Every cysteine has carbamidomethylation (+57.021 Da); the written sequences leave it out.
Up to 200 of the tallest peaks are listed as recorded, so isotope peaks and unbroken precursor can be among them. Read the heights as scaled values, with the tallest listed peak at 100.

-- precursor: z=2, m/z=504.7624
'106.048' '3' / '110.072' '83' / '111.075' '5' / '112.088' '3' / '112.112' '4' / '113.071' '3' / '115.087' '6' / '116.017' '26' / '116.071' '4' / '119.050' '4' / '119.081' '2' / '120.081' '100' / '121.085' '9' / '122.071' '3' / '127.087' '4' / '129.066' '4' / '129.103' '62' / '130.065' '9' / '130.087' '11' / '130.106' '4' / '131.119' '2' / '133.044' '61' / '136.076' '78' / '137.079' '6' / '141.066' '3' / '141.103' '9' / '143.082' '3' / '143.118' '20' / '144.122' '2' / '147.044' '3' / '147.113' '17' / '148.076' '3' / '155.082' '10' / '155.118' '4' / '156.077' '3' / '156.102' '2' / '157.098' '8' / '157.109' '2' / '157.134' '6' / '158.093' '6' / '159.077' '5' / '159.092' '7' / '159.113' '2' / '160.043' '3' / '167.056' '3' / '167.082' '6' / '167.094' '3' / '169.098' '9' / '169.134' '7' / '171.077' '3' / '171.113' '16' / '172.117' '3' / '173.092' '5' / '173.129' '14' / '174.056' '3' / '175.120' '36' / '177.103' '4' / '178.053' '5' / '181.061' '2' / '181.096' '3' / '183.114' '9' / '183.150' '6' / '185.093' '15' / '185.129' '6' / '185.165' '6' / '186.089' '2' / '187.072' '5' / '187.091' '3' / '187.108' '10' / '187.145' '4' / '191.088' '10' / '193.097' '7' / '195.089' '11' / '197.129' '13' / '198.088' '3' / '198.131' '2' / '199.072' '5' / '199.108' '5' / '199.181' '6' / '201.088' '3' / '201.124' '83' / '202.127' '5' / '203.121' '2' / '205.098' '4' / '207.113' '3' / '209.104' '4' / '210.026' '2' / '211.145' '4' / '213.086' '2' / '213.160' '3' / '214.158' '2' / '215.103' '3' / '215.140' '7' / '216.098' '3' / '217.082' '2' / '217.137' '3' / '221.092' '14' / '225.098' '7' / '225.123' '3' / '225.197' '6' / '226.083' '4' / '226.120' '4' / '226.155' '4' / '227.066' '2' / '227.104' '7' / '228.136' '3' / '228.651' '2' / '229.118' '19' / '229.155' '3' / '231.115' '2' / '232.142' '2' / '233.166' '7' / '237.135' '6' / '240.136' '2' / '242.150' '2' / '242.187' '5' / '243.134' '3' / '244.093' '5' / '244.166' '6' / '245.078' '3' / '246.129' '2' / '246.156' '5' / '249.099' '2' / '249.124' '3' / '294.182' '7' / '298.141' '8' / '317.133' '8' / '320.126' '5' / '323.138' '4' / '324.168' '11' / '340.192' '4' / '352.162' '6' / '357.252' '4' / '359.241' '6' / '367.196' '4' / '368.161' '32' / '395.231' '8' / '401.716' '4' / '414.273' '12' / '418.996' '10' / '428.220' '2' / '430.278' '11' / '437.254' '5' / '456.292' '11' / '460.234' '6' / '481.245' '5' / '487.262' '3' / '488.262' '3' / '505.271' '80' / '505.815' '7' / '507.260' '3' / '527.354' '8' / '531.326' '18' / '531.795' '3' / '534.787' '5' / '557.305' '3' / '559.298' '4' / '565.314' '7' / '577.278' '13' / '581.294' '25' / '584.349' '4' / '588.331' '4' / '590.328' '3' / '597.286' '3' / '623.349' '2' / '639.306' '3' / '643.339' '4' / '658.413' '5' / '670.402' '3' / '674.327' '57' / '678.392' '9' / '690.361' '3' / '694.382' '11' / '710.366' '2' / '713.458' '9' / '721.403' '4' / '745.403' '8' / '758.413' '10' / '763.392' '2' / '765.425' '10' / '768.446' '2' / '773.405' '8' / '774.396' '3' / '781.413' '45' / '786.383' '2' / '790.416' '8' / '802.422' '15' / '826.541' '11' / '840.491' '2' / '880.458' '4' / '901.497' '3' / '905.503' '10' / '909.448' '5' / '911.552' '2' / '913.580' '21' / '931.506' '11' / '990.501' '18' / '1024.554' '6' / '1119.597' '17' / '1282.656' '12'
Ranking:
* QDSFTAIAR	0.90
Modifications: none
Elemental formula: C43H69N13O15
Intensity explained: 13%
Cleavages seen: 8 of 8
Protein: Enoyl-CoA hydratase echA8 (echA3, A0ABY3YXT7)
Protein positions: 82-90
Taxon: Streptomyces rimosus
Assignments:
- imm(F), 120.081
- y1, 175.120
- y5, 531.326
- y4, 430.278
- y7, 765.425
- y6, 678.392
- imm(F) iso1, 121.085
- y3, 359.241
- y1-NH3, 158.093
- y2, 246.156
- b2, 244.093
- y8, 880.458
- b2-H2O, 226.083
- a2, 216.098
- imm(R-NH3), 112.088
- b2-NH3, 227.066
- y1-H2O, 157.109

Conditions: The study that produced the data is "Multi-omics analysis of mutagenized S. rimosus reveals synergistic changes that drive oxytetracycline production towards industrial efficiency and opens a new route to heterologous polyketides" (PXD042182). This one is from Streptomyces rimosus subsp. rimosus. Recorded for this sample: material: cells. Digestion enzyme: trypsin. Note that the instrument was Q Exactive HF. Where isotope peaks gave a fragment's charge, it was converted to its singly charged m/z.